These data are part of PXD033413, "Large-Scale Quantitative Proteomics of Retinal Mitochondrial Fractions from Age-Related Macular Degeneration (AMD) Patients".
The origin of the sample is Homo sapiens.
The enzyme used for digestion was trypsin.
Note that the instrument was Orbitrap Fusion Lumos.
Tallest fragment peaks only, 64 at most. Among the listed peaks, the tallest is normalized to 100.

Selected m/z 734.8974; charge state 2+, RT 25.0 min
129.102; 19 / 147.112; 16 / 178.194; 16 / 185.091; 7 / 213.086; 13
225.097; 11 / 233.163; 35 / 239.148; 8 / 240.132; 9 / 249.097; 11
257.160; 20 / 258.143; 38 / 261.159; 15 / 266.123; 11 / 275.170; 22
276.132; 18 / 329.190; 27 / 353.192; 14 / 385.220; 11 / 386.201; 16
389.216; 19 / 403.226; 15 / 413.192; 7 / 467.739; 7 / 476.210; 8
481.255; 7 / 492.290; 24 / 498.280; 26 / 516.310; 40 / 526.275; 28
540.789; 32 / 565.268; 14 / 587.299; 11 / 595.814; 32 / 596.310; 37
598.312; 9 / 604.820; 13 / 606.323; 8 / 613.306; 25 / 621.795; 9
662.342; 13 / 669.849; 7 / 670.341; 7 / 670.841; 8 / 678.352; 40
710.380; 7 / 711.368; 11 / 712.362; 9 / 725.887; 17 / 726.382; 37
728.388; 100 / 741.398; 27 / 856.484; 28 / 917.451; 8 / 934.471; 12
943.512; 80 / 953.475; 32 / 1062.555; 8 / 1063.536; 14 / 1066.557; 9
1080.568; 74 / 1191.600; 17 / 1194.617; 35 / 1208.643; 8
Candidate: IFQHSKPDLQQK - very high
Chemical formula: C66H105N19O19
Backbone bonds with an ion: 10 of 11
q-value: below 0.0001
Protein: NBAS subunit of NRZ tethering complex (NBAS, A2RRP1)
Location: 972-983
Order not shown by the fragments: P7-D8
Assignments: y1-H2O (129.102); y1 (147.112); internal PD-CO (185.091); internal PD (213.086); internal HS (225.097); a2 (233.163); y2-H2O (257.160); y2-NH3 (258.143); b2 (261.159); internal QH (266.123); y2 (275.170); internal FQ (276.132); internal HSK (353.192); y3-NH3 (386.201); b3 (389.216); y3 (403.226); internal FQH (413.192); a4 (498.280); y4 (516.310); b4 (526.275); y9 2+ (540.789); y10-H2O 2+ (595.814); y10-NH3 2+ (596.310); y10 2+ (604.820); b5 (613.306); y11 2+ (678.352); y6-H2O (710.380); y6-NH3 (711.368); precursor-H2O 2+ (725.887); precursor-NH3 2+ (726.382); y6 (728.388); b6 (741.398); y7 (856.484); y8 (943.512); b8 (953.475); y9-H2O (1062.555); y9-NH3 (1063.536); b9 (1066.557); y9 (1080.568); y10-NH3 (1191.600); b10 (1194.617)